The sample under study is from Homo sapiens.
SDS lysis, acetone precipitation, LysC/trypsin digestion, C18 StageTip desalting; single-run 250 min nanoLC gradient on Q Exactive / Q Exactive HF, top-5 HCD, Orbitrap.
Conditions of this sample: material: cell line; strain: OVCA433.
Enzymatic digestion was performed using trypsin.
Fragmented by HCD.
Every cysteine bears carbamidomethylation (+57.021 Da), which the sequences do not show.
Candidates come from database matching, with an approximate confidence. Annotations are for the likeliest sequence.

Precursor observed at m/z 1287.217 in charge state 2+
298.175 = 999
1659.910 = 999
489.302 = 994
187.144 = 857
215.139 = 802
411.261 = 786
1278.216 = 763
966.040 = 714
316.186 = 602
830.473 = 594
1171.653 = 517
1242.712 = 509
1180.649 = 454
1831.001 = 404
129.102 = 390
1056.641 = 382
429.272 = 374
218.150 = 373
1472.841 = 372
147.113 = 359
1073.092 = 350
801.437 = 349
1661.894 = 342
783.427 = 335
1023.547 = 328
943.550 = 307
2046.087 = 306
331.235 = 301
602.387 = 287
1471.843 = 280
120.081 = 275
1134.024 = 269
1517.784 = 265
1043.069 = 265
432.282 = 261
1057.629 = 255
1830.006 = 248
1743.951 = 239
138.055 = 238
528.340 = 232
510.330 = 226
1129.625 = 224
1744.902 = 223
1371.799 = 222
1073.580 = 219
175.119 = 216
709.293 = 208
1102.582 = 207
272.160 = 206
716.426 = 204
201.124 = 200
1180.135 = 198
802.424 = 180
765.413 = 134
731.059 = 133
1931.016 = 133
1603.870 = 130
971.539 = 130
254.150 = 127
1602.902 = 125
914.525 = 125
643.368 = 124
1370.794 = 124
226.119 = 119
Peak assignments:
  147.11 y1
  218.15 y2
  331.24 y3
  432.28 y4
  489.30 y5
  602.39 y6
  716.43 y7
  830.47 y8
  943.55 y9
  1056.64 y10
  1171.65 y11
  1242.71 y12
  1370.79 y13
  1471.84 y14
  1602.90 y15
  1659.91 y16
  1830.01 y18
  966.04 y19++
  2046.09 y20
  1023.55 y20++
  1073.09 y21++
  1129.63 y22++
  1180.14 y23++
  215.14 b2
  316.19 b3
  429.27 b4
  528.34 b5
  643.37 b6
  801.44 b8
  914.53 b9
  971.54 b10
  1102.58 b11
  1517.78 b15
  1743.95 b17
  1043.07 b20++
  129.10 y1-H2O
  201.12 y2-NH3
  298.18 b3-H2O
  411.26 b4-H2O
  510.33 b5-H2O
  783.43 b8-H2O
  187.14 a2
  1278.22 prec-H2O++
  254.15 int TGI-H2O
  272.16 int TGI
  1472.84 y14 iso1
  1831.00 y18 iso1
First choice: TLTLVDTGIGMTKADLINNLGTIAK
Match confidence: 0.50
Next best: TLTIVDTGIGMTKADLINNLGTIAK, probability 0.50
Mass alone cannot separate the I and L versions.
Observed mass: 2572.419 Da